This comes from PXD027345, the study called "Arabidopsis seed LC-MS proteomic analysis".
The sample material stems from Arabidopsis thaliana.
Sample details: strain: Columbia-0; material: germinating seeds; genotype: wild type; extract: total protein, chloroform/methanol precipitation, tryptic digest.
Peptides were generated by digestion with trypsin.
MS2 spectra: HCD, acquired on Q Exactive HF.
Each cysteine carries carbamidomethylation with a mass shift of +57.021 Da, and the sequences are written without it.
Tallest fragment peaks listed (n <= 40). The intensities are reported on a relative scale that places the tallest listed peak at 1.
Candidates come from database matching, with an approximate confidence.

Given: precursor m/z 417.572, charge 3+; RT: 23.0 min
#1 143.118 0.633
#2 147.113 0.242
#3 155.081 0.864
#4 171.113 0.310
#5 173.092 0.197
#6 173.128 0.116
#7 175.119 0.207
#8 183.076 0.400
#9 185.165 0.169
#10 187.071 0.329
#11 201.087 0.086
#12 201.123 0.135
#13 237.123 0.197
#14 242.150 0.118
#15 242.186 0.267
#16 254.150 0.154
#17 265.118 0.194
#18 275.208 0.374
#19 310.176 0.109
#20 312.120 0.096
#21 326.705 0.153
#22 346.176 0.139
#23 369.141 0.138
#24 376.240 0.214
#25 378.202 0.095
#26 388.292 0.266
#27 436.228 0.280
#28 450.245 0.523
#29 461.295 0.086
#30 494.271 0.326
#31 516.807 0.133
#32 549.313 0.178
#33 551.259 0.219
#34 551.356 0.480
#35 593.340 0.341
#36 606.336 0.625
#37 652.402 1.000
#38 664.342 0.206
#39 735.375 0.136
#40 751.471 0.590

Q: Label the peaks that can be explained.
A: 147.113 is y(1), 275.208 is y(2), 388.292 is y(3), 551.356 is y(4), 652.402 is y(5), 326.705 is y(5)^2, 751.471 is y(6), 376.240 is y(6)^2, 461.295 is y(8)^2, 201.087 is b(2), 516.807 is y(9)-H2O^2, 183.076 is b(2)-H2O, 312.120 is b(3)-H2O, 369.141 is b(4)-H2O, 173.092 is a(2), 378.202 is int(TYL)

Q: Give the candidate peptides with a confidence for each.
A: EAEGIVTYLKK (prob. 99%)

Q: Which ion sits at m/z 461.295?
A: Peak m/z 461.295 -> y(8)^2: the last 8 residues (GIVTYLKK), charge 2+.